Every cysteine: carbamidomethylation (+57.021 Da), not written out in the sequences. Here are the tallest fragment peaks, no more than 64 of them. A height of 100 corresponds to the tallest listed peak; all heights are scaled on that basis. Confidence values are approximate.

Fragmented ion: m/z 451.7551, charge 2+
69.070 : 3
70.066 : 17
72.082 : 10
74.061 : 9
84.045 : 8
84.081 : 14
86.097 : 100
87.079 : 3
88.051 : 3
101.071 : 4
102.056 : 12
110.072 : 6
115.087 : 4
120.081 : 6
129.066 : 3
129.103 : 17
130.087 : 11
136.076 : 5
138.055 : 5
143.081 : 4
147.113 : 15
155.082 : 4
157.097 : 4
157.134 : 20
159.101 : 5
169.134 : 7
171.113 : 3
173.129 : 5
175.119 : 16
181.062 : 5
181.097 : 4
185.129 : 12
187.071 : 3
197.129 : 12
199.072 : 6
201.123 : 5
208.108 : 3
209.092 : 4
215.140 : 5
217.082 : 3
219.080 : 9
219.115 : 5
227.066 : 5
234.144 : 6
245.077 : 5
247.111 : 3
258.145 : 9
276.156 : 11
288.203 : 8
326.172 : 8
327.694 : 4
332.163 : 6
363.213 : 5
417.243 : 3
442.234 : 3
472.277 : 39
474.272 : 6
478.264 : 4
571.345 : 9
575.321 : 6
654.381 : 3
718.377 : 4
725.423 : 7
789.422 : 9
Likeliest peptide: IAM[+15.9949]VPVEK (almost certain, 99%)
Elemental formula: C40H71N9O12S | Calculated monoisotopic mass: 901.4943 Da | Intensity explained: 67% | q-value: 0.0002 | Order not shown by the fragments: P5-V6
Peaks accounted for: imm. L/I = 86.097 | y4 = 472.277 | a2 = 157.134 | imm. P = 70.066 | y1-H2O = 129.103 | y1 = 147.113 | imm. K-NH3 = 84.081 | b2 = 185.129 | imm. E = 102.056 | internal VP = 197.129 | y1-NH3 = 130.087 | y2 = 276.156 | imm. V = 72.082 | y7 = 789.422 | y5 = 571.345 | internal AM[+15.9949] = 219.080 | y2-H2O = 258.145 | imm. E-H2O = 84.045 | internal PVE = 326.172 | internal VP-CO = 169.134 | y7-CH4SO = 725.423 | b3 = 332.163 | internal M[+15.9949]V-CO = 219.115 | y6 = 718.377 | y6-CH4SO = 654.381 | internal M[+15.9949]V = 247.111

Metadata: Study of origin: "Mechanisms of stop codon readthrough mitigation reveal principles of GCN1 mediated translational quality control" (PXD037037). Organisms in this study: Caenorhabditis elegans and Homo sapiens. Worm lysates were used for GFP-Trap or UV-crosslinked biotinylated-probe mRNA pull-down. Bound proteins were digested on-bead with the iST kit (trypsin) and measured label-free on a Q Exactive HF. Proteolytic enzyme: trypsin. How were the spectra acquired? On Q Exactive HF, using HCD.